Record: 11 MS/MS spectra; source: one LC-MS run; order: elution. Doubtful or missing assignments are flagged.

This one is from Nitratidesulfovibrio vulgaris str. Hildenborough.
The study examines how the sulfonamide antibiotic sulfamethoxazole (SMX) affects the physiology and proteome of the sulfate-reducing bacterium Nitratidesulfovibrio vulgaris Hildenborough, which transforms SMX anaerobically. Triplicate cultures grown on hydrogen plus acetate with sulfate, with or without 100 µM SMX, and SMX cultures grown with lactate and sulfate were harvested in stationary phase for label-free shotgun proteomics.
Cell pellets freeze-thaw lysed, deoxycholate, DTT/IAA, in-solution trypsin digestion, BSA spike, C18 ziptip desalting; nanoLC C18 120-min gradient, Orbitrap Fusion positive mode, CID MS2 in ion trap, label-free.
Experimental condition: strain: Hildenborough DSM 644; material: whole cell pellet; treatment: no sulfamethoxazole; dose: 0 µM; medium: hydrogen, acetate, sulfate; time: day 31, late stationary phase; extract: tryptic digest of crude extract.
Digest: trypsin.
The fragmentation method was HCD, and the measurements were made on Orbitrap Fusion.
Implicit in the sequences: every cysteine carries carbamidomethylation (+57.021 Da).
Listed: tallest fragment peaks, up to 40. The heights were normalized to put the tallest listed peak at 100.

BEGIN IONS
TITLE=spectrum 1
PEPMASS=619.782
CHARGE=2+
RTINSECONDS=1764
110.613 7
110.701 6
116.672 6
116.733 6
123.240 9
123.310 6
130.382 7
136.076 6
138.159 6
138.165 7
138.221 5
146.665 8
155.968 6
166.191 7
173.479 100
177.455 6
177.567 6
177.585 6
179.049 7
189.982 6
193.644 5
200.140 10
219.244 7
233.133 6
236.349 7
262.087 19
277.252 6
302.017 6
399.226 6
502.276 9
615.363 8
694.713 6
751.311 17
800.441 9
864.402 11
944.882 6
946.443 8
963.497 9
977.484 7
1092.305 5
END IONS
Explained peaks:
y5	502.276
y6 +L	615.363
y8 +NA	800.441
y9 +Y	963.497
imm. Y	136.076
Best hit: DCYNALAAQGR
Chance of being right: 0.90
Elemental formula: C50H79N17O18S
Cleavages seen: 4 of 10
Protein match: glutamate synthase (NADPH) (DVU_3291, Q725Y3)

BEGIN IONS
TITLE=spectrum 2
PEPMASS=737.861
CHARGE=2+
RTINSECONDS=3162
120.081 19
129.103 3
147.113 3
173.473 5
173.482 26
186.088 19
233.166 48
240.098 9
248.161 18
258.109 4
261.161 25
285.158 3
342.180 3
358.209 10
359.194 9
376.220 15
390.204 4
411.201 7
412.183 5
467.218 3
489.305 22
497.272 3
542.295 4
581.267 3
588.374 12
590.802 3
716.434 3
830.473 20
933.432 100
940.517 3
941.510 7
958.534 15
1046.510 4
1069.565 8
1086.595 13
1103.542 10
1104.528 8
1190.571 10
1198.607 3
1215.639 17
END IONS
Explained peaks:
y8	933.432
y8 2+	467.218
y9 +I	1046.510
y10 +G	1103.542
y11 +S	1190.571
b2 +AN	186.088
b3 +V	285.158
b6 +SGI	542.295
b5-H2O	411.201
b5-NH3	412.183
Best hit: ANVSGIPVAEMCAR
Chance of being right: 0.90
Elemental formula: C60H103N19O20S2
Cleavages seen: 5 of 13
Protein match: L-lactate dehydrogenase (ldh, P62051)

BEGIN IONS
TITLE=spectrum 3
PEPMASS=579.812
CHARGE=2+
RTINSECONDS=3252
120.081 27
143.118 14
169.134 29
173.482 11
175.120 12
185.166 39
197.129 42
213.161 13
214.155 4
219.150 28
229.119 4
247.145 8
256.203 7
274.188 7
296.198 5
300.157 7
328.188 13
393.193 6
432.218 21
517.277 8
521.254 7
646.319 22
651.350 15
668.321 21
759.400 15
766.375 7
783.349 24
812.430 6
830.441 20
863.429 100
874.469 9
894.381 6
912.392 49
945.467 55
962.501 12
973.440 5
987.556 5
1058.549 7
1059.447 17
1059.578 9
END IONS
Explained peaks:
y1 +R	175.120
y5	651.350
y6 +D	766.375
y7 +P	863.429
y7 2+	432.218
y8 +V	962.501
b2 +VP	197.129
b3 +V	296.198
y8-NH3	945.467
a2	169.134
int DL	229.119
Best hit: VPVPDLEAYR
Chance of being right: 0.95
Elemental formula: C53H83N13O16
Cleavages seen: 5 of 9
Protein match: Phosphoenolpyruvate synthase (DVU_1833, Q72B07)
Probably mixed in: VLDALENEVR, 2+, precursor 579.31. Ions: b2 213.161, y2 274.188, b3 328.188, y4 517.277, y5 646.319, y6 759.400, y7 830.441, y9 1058.549

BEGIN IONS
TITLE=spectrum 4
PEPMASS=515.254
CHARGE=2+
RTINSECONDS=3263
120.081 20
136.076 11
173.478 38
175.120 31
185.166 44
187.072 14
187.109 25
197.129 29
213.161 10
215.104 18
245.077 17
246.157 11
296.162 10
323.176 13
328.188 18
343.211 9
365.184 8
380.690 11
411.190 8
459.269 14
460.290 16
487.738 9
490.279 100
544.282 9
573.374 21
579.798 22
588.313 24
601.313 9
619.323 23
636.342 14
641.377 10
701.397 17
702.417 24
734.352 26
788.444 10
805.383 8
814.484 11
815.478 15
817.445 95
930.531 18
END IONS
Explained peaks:
y1 +R	175.120
y2 +A	246.157
y4 +PF	490.279
y5 +E	619.323
y6 +D	734.352
y7 +A	805.383
b3 +[Gln->pyro-Glu]-QIA	296.162
b4 +D	411.190
y5-H2O	601.313
a2	197.129
imm. F	120.081
Best hit: [Gln->pyro-Glu]-QIADEPFAR
Chance of being right: 0.99
Elemental formula: C46H68N12O15
Cleavages seen: 6 of 8
Protein match: Asparagine--tRNA ligase (asnS, Q72G53)
Probably mixed in: VLDELTLAR, 2+, precursor 515.30. Ions: b2 213.161, b3 328.188, y4 460.290, y5 573.374, y6 702.417, y7 817.445, y8 930.531

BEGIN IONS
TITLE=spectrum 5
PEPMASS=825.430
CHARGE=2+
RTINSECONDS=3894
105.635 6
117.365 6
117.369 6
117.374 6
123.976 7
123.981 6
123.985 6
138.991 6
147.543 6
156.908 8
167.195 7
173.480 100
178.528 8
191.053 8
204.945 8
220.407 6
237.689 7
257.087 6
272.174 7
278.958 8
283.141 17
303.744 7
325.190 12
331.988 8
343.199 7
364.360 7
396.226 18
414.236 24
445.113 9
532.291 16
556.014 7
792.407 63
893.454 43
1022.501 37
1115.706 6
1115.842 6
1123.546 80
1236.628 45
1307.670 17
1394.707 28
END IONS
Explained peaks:
y2 +PR	272.174
y4 +PY	532.291
y6 +PY	792.407
y7 +T	893.454
y8 +E	1022.501
y9 +T	1123.546
y10 +L	1236.628
y11 +A	1307.670
y12 +S	1394.707
b4	343.199
b5 +A	414.236
b4-H2O	325.190
b5-H2O	396.226
Best hit: AAISALTETPYPYPR
Chance of being right: 0.99
Elemental formula: C76H116N18O23
Cleavages seen: 9 of 14
Protein match: YcaO domain-containing protein (DVU_1223, Q72CR0)

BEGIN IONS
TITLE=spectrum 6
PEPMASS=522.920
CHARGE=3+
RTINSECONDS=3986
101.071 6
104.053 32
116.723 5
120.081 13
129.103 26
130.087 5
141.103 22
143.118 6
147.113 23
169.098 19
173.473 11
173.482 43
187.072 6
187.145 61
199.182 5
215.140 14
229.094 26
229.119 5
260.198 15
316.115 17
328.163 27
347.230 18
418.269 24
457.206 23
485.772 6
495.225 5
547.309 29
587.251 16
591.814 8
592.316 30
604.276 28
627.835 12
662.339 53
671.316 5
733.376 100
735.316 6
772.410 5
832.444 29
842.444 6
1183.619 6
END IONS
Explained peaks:
y1 +K	147.113
y2 +L	260.198
y3 +S	347.230
y4 +A	418.269
y5 +E	547.309
y6 +D	662.339
y7 +A	733.376
y8 +V	832.444
b2 +NN	229.094
b3 +V	328.163
b4 +E	457.206
b5 +F	604.276
b6 +M	735.316
y1-H2O	129.103
y1-NH3	130.087
b5-NH3	587.251
int AD	187.072
int VE	229.119
int ADE	316.115
imm. M	104.053
imm. F	120.081
Best hit: NNVEFMVADEASLK
Chance of being right: 0.99
Elemental formula: C67H107N17O24S
Cleavages seen: 12 of 13
Protein match: Sulfite reductase, dissimilatory-type subunit beta (dsvB, P45575)

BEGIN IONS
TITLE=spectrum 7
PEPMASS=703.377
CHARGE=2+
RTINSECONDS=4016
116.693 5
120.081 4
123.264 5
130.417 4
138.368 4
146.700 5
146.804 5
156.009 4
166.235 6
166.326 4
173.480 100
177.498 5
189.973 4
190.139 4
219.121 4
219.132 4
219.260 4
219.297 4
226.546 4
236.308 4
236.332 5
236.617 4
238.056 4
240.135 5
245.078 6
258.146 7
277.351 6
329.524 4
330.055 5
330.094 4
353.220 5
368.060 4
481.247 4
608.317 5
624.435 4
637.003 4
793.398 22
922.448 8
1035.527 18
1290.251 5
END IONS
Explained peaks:
y6	608.317
y8 +GQ	793.398
y9 +E	922.448
y10 +L	1035.527
b3 +GVT	258.146
b3-H2O	240.135
b4-H2O	353.220
imm. F	120.081
Best hit: GVTLLEGQGAFTGR
Chance of being right: 0.90
Elemental formula: C61H100N18O20
Cleavages seen: 5 of 13
Protein match: Membrane protein, putative (DVU_2773, Q727T1)

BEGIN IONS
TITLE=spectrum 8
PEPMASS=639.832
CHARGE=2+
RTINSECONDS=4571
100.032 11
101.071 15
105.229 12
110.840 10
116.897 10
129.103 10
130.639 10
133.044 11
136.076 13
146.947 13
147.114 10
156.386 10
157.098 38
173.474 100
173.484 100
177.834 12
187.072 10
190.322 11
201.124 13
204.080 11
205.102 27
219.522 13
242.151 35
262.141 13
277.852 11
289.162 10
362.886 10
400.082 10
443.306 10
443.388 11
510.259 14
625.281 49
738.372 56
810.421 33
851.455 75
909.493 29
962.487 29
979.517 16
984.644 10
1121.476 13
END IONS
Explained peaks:
y1 +K	147.114
y2 +D	262.141
y4 +TF	510.259
y5 +D	625.281
y6 +L	738.372
y7 +L	851.455
y8 +Q	979.517
b2 +AD	187.072
y1-H2O	129.103
y8-NH3	962.487
imm. Q	101.071
Best hit: ADLQLLDTFDK
Chance of being right: 0.99
Elemental formula: C57H91N13O20
Cleavages seen: 8 of 10
Protein match: LUD domain-containing protein (DVU_2138, Q72A59)

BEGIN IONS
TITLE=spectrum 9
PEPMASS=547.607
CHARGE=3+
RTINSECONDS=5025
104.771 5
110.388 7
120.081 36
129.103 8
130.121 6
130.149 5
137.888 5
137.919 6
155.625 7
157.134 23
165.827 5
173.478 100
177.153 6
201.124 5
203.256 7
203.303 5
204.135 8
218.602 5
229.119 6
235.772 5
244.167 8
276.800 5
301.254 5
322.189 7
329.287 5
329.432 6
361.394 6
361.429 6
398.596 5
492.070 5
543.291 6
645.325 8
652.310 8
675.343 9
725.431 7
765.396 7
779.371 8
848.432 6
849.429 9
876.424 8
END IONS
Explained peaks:
y2 +FR	322.189
y7	779.371
y8 +P	876.424
b7	652.310
b8 +I	765.396
imm. F	120.081
Best hit: GTGHDLAIPAEAADFR
Chance of being right: 0.90
Elemental formula: C71H109N21O24
Cleavages seen: 4 of 15
Protein match: Conserved domain protein (DVU_2945, Q727B0)

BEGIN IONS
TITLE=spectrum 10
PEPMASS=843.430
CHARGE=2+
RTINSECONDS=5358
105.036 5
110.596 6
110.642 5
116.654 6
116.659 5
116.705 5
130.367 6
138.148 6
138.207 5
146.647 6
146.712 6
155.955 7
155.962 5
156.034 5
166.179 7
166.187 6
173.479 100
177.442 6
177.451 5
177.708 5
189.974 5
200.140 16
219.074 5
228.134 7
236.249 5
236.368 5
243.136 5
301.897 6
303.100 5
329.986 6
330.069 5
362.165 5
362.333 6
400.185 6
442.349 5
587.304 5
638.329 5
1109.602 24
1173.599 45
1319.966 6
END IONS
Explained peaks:
y10	1173.599
y10 2+	587.304
b2 +NI	228.134
b4 +DG	400.185
y10-CH4SO	1109.602
a2	200.140
Best hit: NIDGLPVEDAM[Oxidation]NLLR
Chance of being right: 0.60

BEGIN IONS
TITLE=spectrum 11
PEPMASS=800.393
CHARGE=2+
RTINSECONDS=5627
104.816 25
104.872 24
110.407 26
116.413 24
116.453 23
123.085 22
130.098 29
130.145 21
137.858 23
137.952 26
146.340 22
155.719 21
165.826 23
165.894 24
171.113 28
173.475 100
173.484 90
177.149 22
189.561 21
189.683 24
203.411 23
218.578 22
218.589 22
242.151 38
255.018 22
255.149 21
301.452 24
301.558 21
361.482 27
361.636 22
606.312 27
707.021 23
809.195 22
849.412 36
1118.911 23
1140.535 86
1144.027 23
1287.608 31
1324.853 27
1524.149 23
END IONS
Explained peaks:
y6	606.312
y8 +GW	849.412
y11 +GSF	1140.535
y12 +F	1287.608
b2 +IG	171.113
b3 +A	242.151
Best hit: IGAAFGSFGWSGESVK
Chance of being right: 0.90
Elemental formula: C74H106N18O22
Cleavages seen: 6 of 15
Protein match: Rubredoxin-oxygen oxidoreductase (roO, Q726B7)